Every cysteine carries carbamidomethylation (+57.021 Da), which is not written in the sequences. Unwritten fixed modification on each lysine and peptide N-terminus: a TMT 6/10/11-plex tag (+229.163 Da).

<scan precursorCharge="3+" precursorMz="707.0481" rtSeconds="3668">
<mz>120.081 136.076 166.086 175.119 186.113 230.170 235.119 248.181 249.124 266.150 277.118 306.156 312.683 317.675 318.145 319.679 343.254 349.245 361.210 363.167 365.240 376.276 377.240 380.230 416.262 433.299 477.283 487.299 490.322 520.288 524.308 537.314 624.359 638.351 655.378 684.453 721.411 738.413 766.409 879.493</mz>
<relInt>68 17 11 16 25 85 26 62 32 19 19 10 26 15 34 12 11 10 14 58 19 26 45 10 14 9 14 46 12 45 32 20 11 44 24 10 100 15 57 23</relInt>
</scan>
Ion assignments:
F immonium 120.081
y1 175.119
cleaved tag 230.170
int(PH) 235.119
int(PHA) 306.156
y6^2 312.683
a1 349.245
y7^2 361.210
b1 377.240
y4 416.262
y5 487.299
b2 524.308
y6 624.359
b3 638.351
y7 721.411
a4 738.413
b4 766.409
b5 879.493
Rank 1: FFNQLFSGLDPHALAGR
Estimated confidence: very high
Formula: C96[13C]4H148N25[15N]O25
Precursor error: +0.5 ppm
Intensity explained: 56%
Measured neutral mass: 2118.122 Da
Order not shown by the fragments: F6-D10, L14-G16

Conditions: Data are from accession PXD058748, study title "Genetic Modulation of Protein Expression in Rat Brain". The sample comes from Rattus norvegicus. Experimental condition: material: whole brain. Proteolysis was carried out with trypsin. Tandem mass spectra were obtained on Orbitrap Fusion by means of HCD fragmentation.